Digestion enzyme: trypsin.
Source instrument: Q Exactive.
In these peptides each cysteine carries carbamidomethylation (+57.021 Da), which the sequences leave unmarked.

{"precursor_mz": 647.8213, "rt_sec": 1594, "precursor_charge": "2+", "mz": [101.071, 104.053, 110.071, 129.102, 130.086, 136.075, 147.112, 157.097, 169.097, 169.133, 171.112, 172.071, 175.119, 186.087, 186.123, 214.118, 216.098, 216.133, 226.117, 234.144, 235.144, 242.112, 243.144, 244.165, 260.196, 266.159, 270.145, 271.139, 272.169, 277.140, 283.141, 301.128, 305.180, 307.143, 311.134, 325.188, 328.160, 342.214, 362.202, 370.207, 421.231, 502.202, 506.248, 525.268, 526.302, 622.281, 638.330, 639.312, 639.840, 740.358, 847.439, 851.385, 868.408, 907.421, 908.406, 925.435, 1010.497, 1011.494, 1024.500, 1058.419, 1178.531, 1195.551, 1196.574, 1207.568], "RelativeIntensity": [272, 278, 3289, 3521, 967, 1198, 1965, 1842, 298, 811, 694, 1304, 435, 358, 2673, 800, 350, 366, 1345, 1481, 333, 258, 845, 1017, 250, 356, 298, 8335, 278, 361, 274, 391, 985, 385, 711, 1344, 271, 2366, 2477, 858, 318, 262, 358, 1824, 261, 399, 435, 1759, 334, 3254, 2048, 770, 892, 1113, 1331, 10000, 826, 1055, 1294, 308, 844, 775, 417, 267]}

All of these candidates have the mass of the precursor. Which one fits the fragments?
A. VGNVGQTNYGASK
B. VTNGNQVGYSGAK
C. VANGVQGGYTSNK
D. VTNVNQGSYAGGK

Candidate A.

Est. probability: 99%
Identified fragments: 101.071 Q immonium, 129.102 a2, 130.086 y1-NH3, 136.075 Y immonium, 147.112 y1, 157.097 b2, 172.071 GN internal, 186.087 GQ internal, 186.123 NV-CO internal, 214.118 NV internal, 216.098 TN internal, 216.133 y2-H2O, 234.144 y2, 243.144 a3, 271.139 b3, 305.180 y3, 328.160 GNVG internal, 342.214 a4, 362.202 y4, 370.207 b4, 525.268 y5, 622.281 y6-NH3, 638.330 b7-H2O, 639.312 y6, 740.358 y7, 851.385 y8-NH3, 868.408 y8, 907.421 y9-H2O, 908.406 y9-NH3, 925.435 y9, 1024.500 y10, 1178.531 y12-NH3, 1195.551 y12